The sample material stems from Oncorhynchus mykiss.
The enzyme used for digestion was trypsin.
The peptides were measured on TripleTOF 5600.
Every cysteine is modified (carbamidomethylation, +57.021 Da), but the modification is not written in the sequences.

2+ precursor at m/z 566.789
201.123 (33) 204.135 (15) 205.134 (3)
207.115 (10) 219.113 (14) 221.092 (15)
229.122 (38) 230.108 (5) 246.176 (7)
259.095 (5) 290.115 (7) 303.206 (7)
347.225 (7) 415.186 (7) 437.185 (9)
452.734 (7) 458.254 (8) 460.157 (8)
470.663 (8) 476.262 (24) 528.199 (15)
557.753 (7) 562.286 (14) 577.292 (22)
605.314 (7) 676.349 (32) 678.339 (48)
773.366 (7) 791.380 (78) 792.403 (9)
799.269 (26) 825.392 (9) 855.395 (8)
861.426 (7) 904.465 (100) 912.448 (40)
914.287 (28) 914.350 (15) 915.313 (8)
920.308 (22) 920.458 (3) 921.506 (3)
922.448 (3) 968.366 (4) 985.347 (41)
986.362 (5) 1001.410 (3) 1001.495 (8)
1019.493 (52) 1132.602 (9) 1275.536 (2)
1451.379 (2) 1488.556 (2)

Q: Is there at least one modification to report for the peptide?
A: No reportable modification.

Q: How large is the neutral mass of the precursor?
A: Computed: 1131.563 Da. Method: (m/z − 1.00728) × 2.

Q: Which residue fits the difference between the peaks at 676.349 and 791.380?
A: The gap comes to 115.031. The residue that fits is aspartate (D), residue mass 115.027.

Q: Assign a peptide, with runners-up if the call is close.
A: IDIDAEETVK
Certainty: 99%
Other contenders: none in contention

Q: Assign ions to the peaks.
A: 347.225 -> y3, 476.262 -> y4, 605.314 -> y5, 676.349 -> y6, 791.380 -> y7, 904.465 -> y8, 452.734 -> y8^2+, 1019.493 -> y9, 229.122 -> b2, 458.254 -> y4-18, 773.366 -> y7-18, 1001.495 -> y9-18, 201.123 -> a2

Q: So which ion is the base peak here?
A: m/z 904.465 = y8; the last 8 residues (IDAEETVK), charge 1+.

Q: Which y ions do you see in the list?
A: y3, y4, y5, y6, y7, y8 and y9.

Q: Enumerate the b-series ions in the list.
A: b2.